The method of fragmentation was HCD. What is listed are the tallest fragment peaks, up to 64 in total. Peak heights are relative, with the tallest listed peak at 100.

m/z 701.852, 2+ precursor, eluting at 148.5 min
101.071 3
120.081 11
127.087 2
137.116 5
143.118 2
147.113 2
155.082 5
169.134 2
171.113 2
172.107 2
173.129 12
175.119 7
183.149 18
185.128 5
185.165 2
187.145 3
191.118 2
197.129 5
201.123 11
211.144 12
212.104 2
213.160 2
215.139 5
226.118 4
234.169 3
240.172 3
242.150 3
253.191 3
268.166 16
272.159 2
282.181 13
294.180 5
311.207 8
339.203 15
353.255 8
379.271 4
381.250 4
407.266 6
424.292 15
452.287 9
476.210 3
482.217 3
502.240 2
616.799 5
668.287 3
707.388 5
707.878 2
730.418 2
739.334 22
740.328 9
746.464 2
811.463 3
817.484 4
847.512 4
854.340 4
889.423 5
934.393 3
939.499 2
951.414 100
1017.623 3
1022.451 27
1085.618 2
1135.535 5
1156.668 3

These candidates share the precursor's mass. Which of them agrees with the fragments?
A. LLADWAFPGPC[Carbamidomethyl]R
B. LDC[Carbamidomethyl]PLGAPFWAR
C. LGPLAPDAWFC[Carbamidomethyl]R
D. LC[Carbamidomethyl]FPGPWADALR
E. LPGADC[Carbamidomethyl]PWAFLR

C fits best. b and y ions with a match: 1 for A, 1 for B, 12 for C, 1 for D and 5 for E.

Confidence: 0.99
What each peak is: 175.12 is y1, 482.22 is y3, 739.33 is y5, 951.41 is y7, 476.21 is y7++, 1022.45 is y8, 1135.54 is y9, 616.80 is y10++, 171.11 is b2, 268.17 is b3, 381.25 is b4, 452.29 is b5, 934.39 is y7-NH3, 143.12 is a2, 240.17 is a3, 353.26 is a4, 424.29 is a5, 127.09 is internal GP-CO, 155.08 is internal GP, 183.15 is internal PL-CO, 185.13 is internal LA, 211.14 is internal PL, 282.18 is internal PLA, 339.20 is internal GPLA, 120.08 is imm. F